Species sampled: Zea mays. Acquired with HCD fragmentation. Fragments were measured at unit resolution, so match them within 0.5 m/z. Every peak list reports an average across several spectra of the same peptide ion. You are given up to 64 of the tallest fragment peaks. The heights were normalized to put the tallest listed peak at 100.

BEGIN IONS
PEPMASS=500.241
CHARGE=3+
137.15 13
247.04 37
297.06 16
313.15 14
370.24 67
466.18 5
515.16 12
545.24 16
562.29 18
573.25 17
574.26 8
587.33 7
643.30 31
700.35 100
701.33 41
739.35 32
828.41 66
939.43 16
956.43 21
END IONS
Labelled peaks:
643.30,y5
700.35,y6
828.41,y7
956.43,y8
939.43,y8-NH3
515.16,a4
701.33,y6 iso1
Best match: SYEYQQGAFIHR
Conf.: probable
Mods: none | Chemical formula: C68H95N19O20 | Calculated monoisotopic mass: 1497.7001 Da | Explained intensity: 53% | Residues the ladder does not order: S1-Y4, A8-R12